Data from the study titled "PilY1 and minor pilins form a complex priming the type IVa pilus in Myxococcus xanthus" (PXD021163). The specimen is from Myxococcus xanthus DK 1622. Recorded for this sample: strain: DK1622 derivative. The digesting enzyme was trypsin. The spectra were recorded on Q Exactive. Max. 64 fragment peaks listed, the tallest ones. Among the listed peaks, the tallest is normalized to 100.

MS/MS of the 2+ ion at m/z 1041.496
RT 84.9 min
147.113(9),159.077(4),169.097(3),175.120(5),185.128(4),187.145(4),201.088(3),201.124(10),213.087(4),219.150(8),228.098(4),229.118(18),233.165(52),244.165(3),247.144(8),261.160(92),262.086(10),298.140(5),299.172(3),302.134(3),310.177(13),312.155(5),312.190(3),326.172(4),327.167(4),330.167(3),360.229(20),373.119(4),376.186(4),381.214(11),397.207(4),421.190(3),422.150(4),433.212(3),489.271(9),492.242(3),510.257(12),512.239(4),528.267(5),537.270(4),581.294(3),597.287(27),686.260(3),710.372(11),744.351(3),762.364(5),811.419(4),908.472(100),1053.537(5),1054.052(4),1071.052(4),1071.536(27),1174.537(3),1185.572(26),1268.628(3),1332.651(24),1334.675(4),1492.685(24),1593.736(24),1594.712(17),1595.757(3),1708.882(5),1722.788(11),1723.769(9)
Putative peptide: LFVETC(+57.02)FNYPTLSEAYK
Reliability: 99%
Modified residues: carbamidomethylation on C6
Formula: C97H140N20O29S
Monoisotopic mass: 2080.9816 Da
Backbone bonds with an ion: 15 of 16
Protein match: Soluble pyridine nucleotide transhydrogenase (sthA, Q1D9P2)
Taxon: Myxococcus xanthus
Measured neutral mass: 2080.977 Da
Order taken from the database: L1-F2
Annotation:
y1 147.113
internal EA 201.088
internal LS 201.124
internal FV-CO 219.150
internal VE 229.118
a2 233.165
internal FV 247.144
b2 261.160
internal TC(+57.02) 262.086
y2 310.177
internal VET-H2O 312.155
internal PTL 312.190
internal VET 330.167
b3 360.229
internal FVE 376.186
y3 381.214
internal C(+57.02)FN 422.150
b4 489.271
y4-H2O 492.242
y4 510.257
internal PTLSE 528.267
y5 597.287
y6 710.372
y7 811.419
y8 908.472
y9-H2O 1053.537
y9 1071.536
b9 1174.537
y10 1185.572
y11 1332.651
y12 1492.685
y13 1593.736
y14 1722.788